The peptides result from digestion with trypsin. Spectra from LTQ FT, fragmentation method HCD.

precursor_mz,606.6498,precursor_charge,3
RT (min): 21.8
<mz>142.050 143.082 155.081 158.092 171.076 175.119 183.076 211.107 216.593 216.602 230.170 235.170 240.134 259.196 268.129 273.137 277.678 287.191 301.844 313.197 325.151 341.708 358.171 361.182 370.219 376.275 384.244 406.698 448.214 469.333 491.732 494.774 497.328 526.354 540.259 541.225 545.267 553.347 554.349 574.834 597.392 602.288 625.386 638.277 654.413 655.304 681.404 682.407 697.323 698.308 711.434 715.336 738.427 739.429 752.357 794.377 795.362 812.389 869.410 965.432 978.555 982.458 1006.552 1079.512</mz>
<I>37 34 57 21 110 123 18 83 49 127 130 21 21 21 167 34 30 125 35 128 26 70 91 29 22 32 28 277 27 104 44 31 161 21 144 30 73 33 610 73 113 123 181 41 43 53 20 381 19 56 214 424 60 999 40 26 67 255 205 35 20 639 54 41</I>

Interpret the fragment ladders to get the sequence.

Neutral mass 1816.928 Da (precursor m/z 606.6498, 3+).

The y-ion series, read from the C-terminus, with a start of 19.018 (water plus a proton):
y1 175.119: +156.101 = R
y? 361.182: +186.063 = a gap, perhaps W, or A + D, or E + G
y? 448.214: +87.032 = S
y? 545.267: +97.053 = P
y? 602.288: +57.021 = G
y? 715.336: +113.048 = P(+15.99)
y? 812.389: +97.053 = P
y? 869.410: +57.021 = G
y? 982.458: +113.048 = P(+15.99)
y? 1079.512: +97.054 = P
From: last y ion; to: whole peptide (MH+); difference: 738.42 = an unresolved gap

b ions: N-terminus first, starting mass one proton (1.007):
b1 287.191: +286.184 = G with the terminal +229.16
b2 384.244: +97.053 = P
b3 497.328: +113.084 = L/I
b4 554.349: +57.021 = G
b5 625.386: +71.037 = A
b6 682.407: +57.021 = G
b7 739.429: +57.022 = G
b? 1006.552: +267.123 = an unresolved gap

What the steps support is [+229.1629]-GPLGAGGPP[+15.9949]GPP[+15.9949]GPS(186.063 Da)R; they leave the rest open. L = Leu or Ile.

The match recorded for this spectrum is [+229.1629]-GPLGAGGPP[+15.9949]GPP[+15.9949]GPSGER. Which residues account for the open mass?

186.063 = GE (calculated 186.064)
The peptide's calculated mass is 1816.927 Da.

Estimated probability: 0.90
Explained peaks:
143.082  internal P[+15.9949]G-CO
155.081  internal GP
158.092  y1-NH3
171.076  internal P[+15.9949]G
175.119  y1
211.107  internal PP[+15.9949]
230.170  intact tag
259.196  a1
268.129  internal GPP[+15.9949]
273.137  y5++
287.191  b1
325.151  internal GGPP[+15.9949]
358.171  y7++
361.182  y3
384.244  b2
406.698  y8++
448.214  y4
469.333  a3
491.732  y10++
497.328  b3
526.354  a4
540.259  y11++
541.225  internal P[+15.9949]GPSGE
545.267  y5
554.349  b4
597.392  a5
602.288  y6
625.386  b5
654.413  a6
682.407  b6
697.323  y7-H2O
698.308  y7-NH3
711.434  a7
715.336  y7
739.429  b7
794.377  y8-H2O
795.362  y8-NH3
812.389  y8
869.410  y9
965.432  y10-NH3
978.555  a10
982.458  y10
1006.552  b10
1079.512  y11